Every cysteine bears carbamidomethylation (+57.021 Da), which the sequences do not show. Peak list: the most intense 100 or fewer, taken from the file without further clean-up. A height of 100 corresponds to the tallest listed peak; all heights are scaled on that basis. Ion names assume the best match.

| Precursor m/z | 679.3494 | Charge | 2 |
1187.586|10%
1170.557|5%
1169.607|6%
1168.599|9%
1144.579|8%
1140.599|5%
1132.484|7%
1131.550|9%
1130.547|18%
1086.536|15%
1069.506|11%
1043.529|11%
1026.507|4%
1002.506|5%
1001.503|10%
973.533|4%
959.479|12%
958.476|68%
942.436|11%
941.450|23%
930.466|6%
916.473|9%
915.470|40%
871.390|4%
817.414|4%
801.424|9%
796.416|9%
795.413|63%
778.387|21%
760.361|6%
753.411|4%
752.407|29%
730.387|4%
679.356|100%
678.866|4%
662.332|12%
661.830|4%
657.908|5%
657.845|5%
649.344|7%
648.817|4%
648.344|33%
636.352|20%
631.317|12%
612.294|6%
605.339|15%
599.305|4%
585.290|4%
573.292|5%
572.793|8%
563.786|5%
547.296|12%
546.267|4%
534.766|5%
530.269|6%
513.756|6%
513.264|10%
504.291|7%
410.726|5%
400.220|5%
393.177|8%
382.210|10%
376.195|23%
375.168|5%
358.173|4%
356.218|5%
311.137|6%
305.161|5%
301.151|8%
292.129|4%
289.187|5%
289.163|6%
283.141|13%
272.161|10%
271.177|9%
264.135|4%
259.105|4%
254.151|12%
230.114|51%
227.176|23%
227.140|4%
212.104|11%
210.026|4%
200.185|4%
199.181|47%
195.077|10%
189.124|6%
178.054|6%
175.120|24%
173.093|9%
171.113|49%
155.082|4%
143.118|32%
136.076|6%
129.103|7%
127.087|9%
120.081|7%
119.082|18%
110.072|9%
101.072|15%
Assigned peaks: 175.12 (y1); 289.16 (y2); 376.20 (y3); 547.30 (y4); 648.34 (y5); 795.41 (y6); 958.48 (y7); 1086.54 (y8); 1187.59 (y9); 171.11 (b2); 272.16 (b3); 400.22 (b4); 530.27 (y4-NH3); 631.32 (y5-NH3); 778.39 (y6-NH3); 941.45 (y7-NH3); 1069.51 (y8-NH3); 534.77 (y8-H2O²⁺); 1170.56 (y9-NH3); 585.29 (y9-H2O²⁺); 254.15 (b3-H2O); 382.21 (b4-H2O); 143.12 (a2); 155.08 (int. AT-H2O); 173.09 (int. AT); 212.10 (int. TQ-H2O); 230.11 (int. TQ); 264.14 (int. QY-CO); 283.14 (int. ATQ-H2O); 292.13 (int. QY); 301.15 (int. ATQ); 375.17 (int. TQY-H2O); 393.18 (int. TQY); 101.07 (Imm-Q); 120.08 (Imm-F); 136.08 (Imm-Y); 649.34 (y5+i); 796.42 (y6+i); 959.48 (y7+i)
Putative IDs:
- VATQYFTK(+43.01)SNR (90%)
PTMs: carbamylation on K8
Chemical formula: C59H92N18O19
Calculated monoisotopic mass: 1356.6786 Da
Share of listed intensity explained: 50%
Cleavages seen: 9 of 10
Protein match: Putative Peptidase M16 (NITINOP_1496, A0A0S4KQ42)
Residues: 500-510
Protein's organism: Candidatus Nitrospira
Neutral mass: 1356.684 Da
Stretches of unproven order: V1-A2

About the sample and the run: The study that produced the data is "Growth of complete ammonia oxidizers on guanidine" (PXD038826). Source organism: Candidatus Nitrospira inopinata. Proteolysis: trypsin. Instrument: Q Exactive HF; fragmentation: HCD.